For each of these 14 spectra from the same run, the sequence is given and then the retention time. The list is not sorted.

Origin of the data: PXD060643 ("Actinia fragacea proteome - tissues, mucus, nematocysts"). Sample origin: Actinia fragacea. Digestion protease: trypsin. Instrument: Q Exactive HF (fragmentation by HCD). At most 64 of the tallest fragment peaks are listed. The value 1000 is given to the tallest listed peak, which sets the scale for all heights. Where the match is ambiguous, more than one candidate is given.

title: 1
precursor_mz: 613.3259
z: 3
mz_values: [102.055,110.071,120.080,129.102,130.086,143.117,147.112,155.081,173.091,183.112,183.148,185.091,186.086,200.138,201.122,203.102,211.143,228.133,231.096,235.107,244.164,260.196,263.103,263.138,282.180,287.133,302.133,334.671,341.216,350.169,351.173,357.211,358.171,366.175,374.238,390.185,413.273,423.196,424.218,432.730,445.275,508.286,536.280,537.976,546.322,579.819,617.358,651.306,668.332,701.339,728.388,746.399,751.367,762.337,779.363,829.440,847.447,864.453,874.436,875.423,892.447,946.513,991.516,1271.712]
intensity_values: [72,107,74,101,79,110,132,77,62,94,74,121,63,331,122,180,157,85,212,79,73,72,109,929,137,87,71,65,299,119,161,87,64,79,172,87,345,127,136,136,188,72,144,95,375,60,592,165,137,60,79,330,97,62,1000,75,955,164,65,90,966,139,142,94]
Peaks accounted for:
mz,ion
102.055,immonium E
110.071,immonium H
129.102,y1-H2O
130.086,y1-NH3
143.117,a2
147.112,y1
155.081,internal-AT-H2O
173.091,internal-AT
183.112,internal-VT-H2O
186.086,internal-AN
200.138,internal-NI-CO
201.122,internal-VT
203.102,internal-TE-CO
228.133,internal-NI
231.096,internal-TE
260.196,y2
287.133,internal-TAN
302.133,internal-TEA
341.216,internal-QLV
357.211,y3-NH3
358.171,internal-ATAN
366.175,internal-IDH
374.238,y3
390.185,b7^2+
423.196,b4
445.275,y4
508.286,a5
536.280,b5
546.322,y5
617.358,y6
651.306,b6
728.388,y7-H2O
746.399,y7
751.367,a7
762.337,b7-NH3
779.363,b7
829.440,y8-H2O
847.447,y8
864.453,a8
874.436,b8-H2O
875.423,b8-NH3
892.447,b8
946.513,y9
991.516,b9
Interpretation: GIDHIDQLVTEATANIK (confidence 99%)
Eluted at 61.7 min

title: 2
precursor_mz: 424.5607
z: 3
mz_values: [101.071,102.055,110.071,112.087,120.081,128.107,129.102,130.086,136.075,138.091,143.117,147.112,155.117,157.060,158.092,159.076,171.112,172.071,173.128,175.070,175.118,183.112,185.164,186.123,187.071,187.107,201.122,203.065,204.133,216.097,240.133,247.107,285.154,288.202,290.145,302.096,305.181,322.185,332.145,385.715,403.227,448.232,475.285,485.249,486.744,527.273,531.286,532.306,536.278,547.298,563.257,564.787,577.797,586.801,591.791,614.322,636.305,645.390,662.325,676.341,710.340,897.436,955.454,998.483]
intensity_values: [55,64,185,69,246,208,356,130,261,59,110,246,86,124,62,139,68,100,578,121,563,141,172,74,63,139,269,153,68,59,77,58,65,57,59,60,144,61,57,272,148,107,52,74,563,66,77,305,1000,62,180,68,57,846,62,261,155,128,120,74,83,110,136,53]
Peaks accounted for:
mz,ion
112.087,immonium R-NH3
143.117,internal-GI-CO
158.092,y1-NH3
171.112,internal-GI
173.128,a2
175.070,internal-SD-CO
175.118,y1
183.112,b2-H2O
187.107,internal-VS
201.122,b2
203.065,internal-SD
290.145,y2
385.715,y7^2+
403.227,y3
486.744,y9^2+
527.273,y10-H2O^2+
536.278,y10^2+
577.797,y11-H2O^2+
586.801,y11^2+
614.322,y6
955.454,y9-NH3
Interpretation: VTVSDRPGGIDR (confidence 99%)
Eluted at 17.3 min

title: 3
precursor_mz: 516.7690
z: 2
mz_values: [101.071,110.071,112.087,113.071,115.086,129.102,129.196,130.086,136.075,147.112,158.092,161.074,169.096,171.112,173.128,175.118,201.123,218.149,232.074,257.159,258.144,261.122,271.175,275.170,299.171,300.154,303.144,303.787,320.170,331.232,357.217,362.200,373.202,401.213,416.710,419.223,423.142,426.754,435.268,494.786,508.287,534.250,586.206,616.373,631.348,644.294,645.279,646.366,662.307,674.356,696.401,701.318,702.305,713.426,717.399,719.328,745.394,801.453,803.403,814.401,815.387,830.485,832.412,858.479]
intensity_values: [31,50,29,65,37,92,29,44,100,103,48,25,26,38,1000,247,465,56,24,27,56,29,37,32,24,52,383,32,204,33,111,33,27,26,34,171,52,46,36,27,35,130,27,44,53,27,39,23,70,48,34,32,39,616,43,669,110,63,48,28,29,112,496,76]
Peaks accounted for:
mz,ion
101.071,immonium Q
129.102,y1-H2O
130.086,y1-NH3
147.112,y1
171.112,internal-LG
173.128,a2
201.123,b2
257.159,y2-H2O
258.144,y2-NH3
275.170,y2
299.171,internal-LGQ
362.200,y3
401.213,y4-H2O
416.710,y8^2+
419.223,y4
534.250,y5
644.294,y6-H2O
645.279,y6-NH3
662.307,y6
701.318,y7-H2O
702.305,y7-NH3
719.328,y7
814.401,y8-H2O
815.387,y8-NH3
832.412,y8
Interpretation: SLLGQDGSQK (confidence 99%)
Eluted at 17.3 min

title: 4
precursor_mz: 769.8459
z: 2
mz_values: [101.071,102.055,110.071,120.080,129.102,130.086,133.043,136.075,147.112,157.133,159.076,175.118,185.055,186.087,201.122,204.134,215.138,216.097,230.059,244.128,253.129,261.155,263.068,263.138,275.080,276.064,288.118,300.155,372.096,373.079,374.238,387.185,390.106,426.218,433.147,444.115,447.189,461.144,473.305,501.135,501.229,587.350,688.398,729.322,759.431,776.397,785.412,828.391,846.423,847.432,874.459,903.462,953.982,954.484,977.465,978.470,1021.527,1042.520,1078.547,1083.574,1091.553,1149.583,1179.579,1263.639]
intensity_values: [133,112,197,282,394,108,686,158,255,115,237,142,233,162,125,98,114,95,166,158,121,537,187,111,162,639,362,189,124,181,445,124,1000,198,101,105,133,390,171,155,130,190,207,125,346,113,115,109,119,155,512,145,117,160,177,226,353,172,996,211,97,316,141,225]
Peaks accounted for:
mz,ion
120.080,immonium F
129.102,y1-H2O
130.086,y1-NH3
133.043,a1
147.112,y1
186.087,internal-NA
216.097,internal-TN
244.128,y2-NH3
261.155,y2
276.064,b2
288.118,internal-DAT
372.096,b3-H2O
373.079,b3-NH3
374.238,y3
390.106,b3
433.147,a4
444.115,b4-NH3
461.144,b4
473.305,y4
501.135,b5-NH3
587.350,y5
688.398,y6
759.431,y7
874.459,y8
1021.527,y9
1078.547,y10
1149.583,y11
Interpretation: C(cam)DNAGFDATNVLNK (confidence 99%)
Eluted at 41.0 min

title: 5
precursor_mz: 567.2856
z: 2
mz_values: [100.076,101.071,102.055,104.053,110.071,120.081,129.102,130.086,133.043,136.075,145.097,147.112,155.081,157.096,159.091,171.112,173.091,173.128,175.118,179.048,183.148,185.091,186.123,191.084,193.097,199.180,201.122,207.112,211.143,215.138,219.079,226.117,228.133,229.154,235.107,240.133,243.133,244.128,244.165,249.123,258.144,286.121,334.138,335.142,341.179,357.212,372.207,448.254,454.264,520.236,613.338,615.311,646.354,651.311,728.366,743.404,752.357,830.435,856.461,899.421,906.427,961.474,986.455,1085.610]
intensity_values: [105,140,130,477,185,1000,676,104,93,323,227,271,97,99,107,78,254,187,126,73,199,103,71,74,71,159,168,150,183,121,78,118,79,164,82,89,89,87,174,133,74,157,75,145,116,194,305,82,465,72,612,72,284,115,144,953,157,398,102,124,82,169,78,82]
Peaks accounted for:
mz,ion
104.053,immonium M
120.081,immonium F
129.102,y1-H2O
130.086,y1-NH3
145.097,a2
147.112,y1
155.081,b2-H2O
173.091,b2
286.121,b3-H2O
372.207,y7^2+
448.254,y4
646.354,y6
743.404,y7
830.435,y8
961.474,y9
Interpretation: ATMSPPTGPFK (confidence 99%)
Eluted at 34.5 min

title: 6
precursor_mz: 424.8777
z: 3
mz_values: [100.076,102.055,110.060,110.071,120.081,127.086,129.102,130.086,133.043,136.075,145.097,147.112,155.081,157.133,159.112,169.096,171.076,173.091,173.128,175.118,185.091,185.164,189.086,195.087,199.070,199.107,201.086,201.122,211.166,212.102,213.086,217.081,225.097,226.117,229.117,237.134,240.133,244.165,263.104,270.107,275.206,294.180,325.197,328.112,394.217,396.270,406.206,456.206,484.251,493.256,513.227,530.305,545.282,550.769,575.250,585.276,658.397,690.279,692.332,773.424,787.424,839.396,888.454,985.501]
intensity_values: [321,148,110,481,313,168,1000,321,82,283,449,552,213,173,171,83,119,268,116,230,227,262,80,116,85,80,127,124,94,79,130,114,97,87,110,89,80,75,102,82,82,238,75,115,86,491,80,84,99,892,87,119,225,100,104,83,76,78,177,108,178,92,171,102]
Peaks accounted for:
mz,ion
110.071,immonium H
120.081,immonium F
129.102,y1-H2O
130.086,y1-NH3
145.097,a2
147.112,y1
155.081,b2-H2O
173.091,b2
270.107,b3-H2O
294.180,y2
328.112,internal-DPD
456.206,internal-PDDK
484.251,y8-H2O^2+
493.256,y8^2+
530.305,y4
550.769,y9^2+
658.397,y5
692.332,internal-PDDKHV
773.424,y6
888.454,y7
985.501,y8
Interpretation: ATDPDDKHVFK (confidence 99%)
Eluted at 9.5 min

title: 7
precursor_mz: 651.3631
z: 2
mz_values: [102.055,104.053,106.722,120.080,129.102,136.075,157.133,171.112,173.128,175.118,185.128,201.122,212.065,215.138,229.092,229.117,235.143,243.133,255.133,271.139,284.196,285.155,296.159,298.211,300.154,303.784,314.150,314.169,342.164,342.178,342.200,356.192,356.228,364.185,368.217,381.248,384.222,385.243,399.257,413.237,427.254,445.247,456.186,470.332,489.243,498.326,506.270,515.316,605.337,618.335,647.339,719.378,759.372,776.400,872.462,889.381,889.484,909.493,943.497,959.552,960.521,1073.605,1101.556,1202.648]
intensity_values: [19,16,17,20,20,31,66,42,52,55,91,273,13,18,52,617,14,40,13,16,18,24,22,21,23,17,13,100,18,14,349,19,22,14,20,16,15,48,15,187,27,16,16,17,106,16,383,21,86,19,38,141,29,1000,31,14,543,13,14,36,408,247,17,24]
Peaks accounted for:
mz,ion
102.055,immonium E
120.080,immonium F
157.133,internal-LA-CO
171.112,internal-IG
175.118,y1
185.128,internal-LA
201.122,a2
215.138,internal-EL-CO
229.117,b2
243.133,internal-EL
271.139,internal-GNV
285.155,internal-IGN
296.159,internal-ELA-H2O
298.211,internal-LAI
314.169,internal-ELA
342.200,b3
356.192,internal-AIGN
384.222,internal-IGNV
385.243,a4
413.237,b4
427.254,internal-ELAI
445.247,y8^2+
489.243,y4-NH3
506.270,y4
605.337,y5
719.378,y6
759.372,y7-NH3
776.400,y7
872.462,y8-NH3
889.484,y8
943.497,y9-NH3
960.521,y9
1073.605,y10
1202.648,y11
Interpretation: VELAIGNVPSFR (confidence 99%)
Eluted at 57.5 min

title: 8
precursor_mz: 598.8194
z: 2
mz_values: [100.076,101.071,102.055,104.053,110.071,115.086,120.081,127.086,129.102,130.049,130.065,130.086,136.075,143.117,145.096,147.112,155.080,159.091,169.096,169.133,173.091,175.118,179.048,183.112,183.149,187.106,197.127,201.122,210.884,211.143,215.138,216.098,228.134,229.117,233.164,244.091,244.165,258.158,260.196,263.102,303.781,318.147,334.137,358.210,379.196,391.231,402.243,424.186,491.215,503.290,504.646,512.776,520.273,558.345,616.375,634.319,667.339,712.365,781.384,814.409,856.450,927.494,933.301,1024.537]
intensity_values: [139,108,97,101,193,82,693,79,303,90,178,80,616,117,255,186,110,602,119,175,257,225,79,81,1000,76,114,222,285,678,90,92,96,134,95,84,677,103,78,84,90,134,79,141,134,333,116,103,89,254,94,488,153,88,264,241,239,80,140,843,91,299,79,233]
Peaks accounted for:
mz,ion
102.055,immonium E
120.081,immonium F
129.102,y1-H2O
130.086,y1-NH3
145.096,a2
147.112,y1
155.080,b2-H2O
173.091,b2
244.165,y2
358.210,internal-PLF
391.231,y3
424.186,internal-FFE
512.776,y8^2+
520.273,y4
634.319,internal-PLFFE
667.339,y5
781.384,internal-PLFFEF
814.409,y6
927.494,y7
1024.537,y8
Interpretation: ATPLFFEFPK (confidence 99%)
Eluted at 66.3 min

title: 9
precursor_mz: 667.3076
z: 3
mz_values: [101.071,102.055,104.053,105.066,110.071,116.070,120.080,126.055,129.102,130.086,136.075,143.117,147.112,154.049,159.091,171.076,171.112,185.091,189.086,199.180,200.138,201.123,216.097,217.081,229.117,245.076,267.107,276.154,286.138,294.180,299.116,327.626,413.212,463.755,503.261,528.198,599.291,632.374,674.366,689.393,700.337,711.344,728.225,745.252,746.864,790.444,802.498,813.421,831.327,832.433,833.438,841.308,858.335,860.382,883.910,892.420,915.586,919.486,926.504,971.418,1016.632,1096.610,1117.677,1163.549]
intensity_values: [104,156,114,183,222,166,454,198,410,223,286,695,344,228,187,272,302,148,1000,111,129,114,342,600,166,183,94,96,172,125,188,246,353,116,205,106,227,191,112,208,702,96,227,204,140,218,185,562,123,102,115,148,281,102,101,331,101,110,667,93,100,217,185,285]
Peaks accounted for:
mz,ion
102.055,immonium E
110.071,immonium H
129.102,y1-H2O
130.086,y1-NH3
143.117,internal-GI-CO
147.112,y1
159.091,immonium W
171.112,internal-GI
185.091,internal-PS
189.086,a2
217.081,b2
267.107,internal-HE
276.154,y2
286.138,a3
413.212,y3
463.755,y7^2+
528.198,internal-PSDNN
599.291,y4
700.337,y5
813.421,y6
883.910,y15-NH3^2+
892.420,y15^2+
926.504,y7
1096.610,y9
Interpretation: SEPSDNNC(cam)GILLTWHEK (confidence 99%)
Eluted at 43.9 min

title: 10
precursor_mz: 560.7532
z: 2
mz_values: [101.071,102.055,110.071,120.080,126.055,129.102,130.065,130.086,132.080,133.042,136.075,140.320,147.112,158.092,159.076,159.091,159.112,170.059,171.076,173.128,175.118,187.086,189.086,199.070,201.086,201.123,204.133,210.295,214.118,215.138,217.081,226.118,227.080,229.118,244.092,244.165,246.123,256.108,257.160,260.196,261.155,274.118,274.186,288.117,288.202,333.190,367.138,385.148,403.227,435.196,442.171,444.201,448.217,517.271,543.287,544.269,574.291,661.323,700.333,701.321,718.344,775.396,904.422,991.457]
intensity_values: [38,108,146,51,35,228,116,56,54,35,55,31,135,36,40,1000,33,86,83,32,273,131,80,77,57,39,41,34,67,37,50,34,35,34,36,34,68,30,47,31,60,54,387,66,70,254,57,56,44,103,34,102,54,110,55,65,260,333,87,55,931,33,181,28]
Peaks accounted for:
mz,ion
102.055,a1
158.092,y1-NH3
159.091,immonium W
175.118,y1
189.086,a2
199.070,b2-H2O
201.123,internal-EV-CO
217.081,b2
229.118,internal-EV
244.092,internal-NE
246.123,internal-SW-CO
256.108,internal-SW-H2O
257.160,y2-NH3
274.118,internal-SW
274.186,y2
385.148,b3-H2O
403.227,y3
442.171,b4-H2O
444.201,y8-NH3^2+
517.271,y4
574.291,y5
661.323,y6
700.333,y7-H2O
701.321,y7-NH3
718.344,y7
904.422,y8
991.457,y9
Interpretation: ESWGSGNEVR (confidence 99%)
Eluted at 19.2 min

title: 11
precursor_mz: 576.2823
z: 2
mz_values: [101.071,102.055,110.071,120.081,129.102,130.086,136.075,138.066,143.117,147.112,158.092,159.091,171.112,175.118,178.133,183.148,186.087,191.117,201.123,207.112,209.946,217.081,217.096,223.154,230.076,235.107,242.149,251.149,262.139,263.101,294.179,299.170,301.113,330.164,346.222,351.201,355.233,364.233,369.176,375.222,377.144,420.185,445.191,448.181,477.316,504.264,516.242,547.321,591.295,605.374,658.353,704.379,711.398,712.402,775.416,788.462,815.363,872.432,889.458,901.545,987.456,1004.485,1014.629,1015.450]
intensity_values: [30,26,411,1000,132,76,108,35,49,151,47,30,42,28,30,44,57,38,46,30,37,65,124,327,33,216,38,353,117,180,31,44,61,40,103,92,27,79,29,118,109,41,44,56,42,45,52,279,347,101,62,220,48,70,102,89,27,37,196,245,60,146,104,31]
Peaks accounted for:
mz,ion
102.055,immonium E
120.081,immonium F
129.102,y1-H2O
130.086,y1-NH3
147.112,y1
158.092,internal-NA-CO
186.087,internal-NA
201.123,internal-IS
217.081,internal-SE
230.076,internal-DN
235.107,a2
262.139,y2
263.101,b2
299.170,internal-NAI
301.113,internal-DNA
330.164,internal-ISE
375.222,y3
377.144,b3
420.185,a4
445.191,internal-SELD
448.181,b4
504.264,y4
591.295,y5
704.379,y6
775.416,y7
889.458,y8
1004.485,y9
Interpretation: FDNAISELDK (confidence 99%)
Eluted at 38.8 min

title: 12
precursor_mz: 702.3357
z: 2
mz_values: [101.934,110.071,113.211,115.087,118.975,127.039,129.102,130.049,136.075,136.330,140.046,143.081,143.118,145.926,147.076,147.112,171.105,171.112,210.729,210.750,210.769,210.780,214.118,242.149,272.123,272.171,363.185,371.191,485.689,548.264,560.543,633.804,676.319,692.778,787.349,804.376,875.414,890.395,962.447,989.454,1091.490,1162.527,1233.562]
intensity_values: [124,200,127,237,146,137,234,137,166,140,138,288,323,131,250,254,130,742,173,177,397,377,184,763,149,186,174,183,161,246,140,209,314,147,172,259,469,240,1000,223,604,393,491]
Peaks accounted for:
mz,ion
115.087,internal-AA-CO
129.102,y1-H2O
143.081,internal-AA
143.118,a2
147.112,y1
171.112,b2
214.118,internal-AAA
242.149,b3
272.123,internal-AAE
363.185,y3
548.264,y5
676.319,y6
787.349,y7-NH3
804.376,y7
875.414,y8
962.447,y9
1091.490,y10
1162.527,y11
1233.562,y12
Interpretation: VAAAESAQQNASEK (confidence 90%)
Eluted at 9.1 min

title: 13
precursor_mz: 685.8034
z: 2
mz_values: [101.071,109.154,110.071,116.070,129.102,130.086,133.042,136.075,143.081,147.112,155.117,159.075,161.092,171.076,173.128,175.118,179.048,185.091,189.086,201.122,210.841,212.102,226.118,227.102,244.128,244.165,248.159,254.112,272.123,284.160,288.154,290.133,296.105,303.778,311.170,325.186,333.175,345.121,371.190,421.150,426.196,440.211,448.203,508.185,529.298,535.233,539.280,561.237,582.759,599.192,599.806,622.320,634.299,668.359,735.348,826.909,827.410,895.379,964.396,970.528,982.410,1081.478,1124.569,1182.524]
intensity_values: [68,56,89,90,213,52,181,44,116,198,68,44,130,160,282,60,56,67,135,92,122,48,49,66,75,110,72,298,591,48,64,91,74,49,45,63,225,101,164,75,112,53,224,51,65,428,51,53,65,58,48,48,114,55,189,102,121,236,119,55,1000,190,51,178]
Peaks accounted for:
mz,ion
129.102,y1-H2O
130.086,y1-NH3
133.042,immonium C(cam)
147.112,y1
161.092,a2
171.076,b2-H2O
173.128,internal-TV-CO
189.086,b2
201.122,internal-TV
272.123,b3-H2O
288.154,internal-TVS
290.133,b3
333.175,y3
371.190,b4-H2O
448.203,y4
535.233,y5
582.759,y11-H2O^2+
634.299,y6
735.348,y7
895.379,y8
964.396,y9-H2O
982.410,y9
1081.478,y10
1182.524,y11
Interpretation: STTVSC(cam)TVSN(deam)GEK (confidence 99%)
Eluted at 14.1 min

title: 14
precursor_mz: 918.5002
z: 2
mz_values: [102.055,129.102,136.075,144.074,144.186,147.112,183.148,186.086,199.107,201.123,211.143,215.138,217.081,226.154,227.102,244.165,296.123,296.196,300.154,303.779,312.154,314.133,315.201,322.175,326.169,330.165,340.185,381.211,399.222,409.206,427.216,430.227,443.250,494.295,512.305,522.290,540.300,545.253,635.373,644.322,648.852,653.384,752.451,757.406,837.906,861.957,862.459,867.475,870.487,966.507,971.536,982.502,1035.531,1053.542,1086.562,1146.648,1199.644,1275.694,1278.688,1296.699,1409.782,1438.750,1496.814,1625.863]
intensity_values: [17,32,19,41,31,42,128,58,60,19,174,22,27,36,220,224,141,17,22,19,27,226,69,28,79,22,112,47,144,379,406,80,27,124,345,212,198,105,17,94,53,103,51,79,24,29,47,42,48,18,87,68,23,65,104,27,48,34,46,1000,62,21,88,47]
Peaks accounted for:
mz,ion
102.055,immonium E
129.102,y1-H2O
147.112,y1
183.148,a2
199.107,internal-PE-CO
201.123,internal-SL
211.143,b2
215.138,internal-TL
217.081,internal-ES
226.154,y2-H2O
227.102,internal-PE
244.165,y2
296.123,internal-PES-H2O
312.154,internal-ESL-H2O
314.133,internal-PES
315.201,y3
322.175,b3-H2O
326.169,internal-PLD
330.165,internal-ESL
340.185,b3
399.222,a4
409.206,b4-H2O
427.216,b4
430.227,y4
443.250,internal-LDTL
512.305,a5
522.290,b5-H2O
540.300,b5
545.253,y5
644.322,y6
648.852,y12^2+
653.384,internal-PLDTLL
757.406,y7
861.957,y16^2+
862.459,y16^2+ M+1
870.487,y8
966.507,b9
971.536,y9
1086.562,y10
1199.644,y11
1278.688,y12-H2O
1296.699,y12
1409.782,y13
1496.814,y14
1625.863,y15
Interpretation: LPESLPLDTLLVDDAPK (confidence 99%)
Eluted at 74.1 min